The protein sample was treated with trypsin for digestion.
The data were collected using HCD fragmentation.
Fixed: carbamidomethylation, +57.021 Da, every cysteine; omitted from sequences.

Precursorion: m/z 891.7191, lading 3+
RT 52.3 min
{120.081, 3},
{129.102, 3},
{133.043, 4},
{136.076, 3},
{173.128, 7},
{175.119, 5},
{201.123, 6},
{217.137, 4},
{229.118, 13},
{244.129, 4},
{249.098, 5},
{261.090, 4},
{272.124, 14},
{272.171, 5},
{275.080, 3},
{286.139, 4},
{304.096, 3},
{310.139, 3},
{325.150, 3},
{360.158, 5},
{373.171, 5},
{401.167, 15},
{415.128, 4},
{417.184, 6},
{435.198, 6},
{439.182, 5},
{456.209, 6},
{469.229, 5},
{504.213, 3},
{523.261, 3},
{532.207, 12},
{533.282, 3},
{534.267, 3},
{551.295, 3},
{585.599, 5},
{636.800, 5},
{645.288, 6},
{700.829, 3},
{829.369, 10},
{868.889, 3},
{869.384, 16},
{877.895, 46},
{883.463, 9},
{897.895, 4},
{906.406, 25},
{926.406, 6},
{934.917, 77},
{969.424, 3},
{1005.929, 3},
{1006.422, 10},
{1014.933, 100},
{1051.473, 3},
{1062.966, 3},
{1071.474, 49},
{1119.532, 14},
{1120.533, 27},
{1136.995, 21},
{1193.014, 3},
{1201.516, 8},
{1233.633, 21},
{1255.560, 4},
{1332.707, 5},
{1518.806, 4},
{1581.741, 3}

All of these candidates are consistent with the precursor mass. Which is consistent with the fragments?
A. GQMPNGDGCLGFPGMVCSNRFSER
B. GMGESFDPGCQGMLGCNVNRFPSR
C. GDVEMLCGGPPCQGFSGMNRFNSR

GDVEMLCGGPPCQGFSGMNRFNSR, option C.

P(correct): 99%
Fragment matches:
y1 +R	175.119
y4 +FNS	523.261
y11++	636.800
y12++ +Q	700.829
y14++ +PC	829.369
y15++ +P	877.895
y16++ +G	906.406
y17++ +G	934.917
y18++ +C	1014.933
y19++ +L	1071.474
y20++ +M	1136.995
y21++ +E	1201.516
b3 +GDV	272.124
b4 +E	401.167
b5 +M	532.207
b6 +L	645.288
y9-NH3	1051.473
y11-NH3	1255.560
y15-H2O++	868.889
y15-NH3++	869.384
y16-NH3++	897.895
y17-NH3++	926.406
y18-H2O++	1005.929
y18-NH3++	1006.422
y19-NH3++	1062.966
a3	244.129
a4	373.171
a5	504.213
internal-VE-CO	201.123
internal-VE	229.118
internal-EM	261.090
internal-CGG	275.080
internal-VEM	360.158
immonium F	120.081
immonium C(cam)	133.043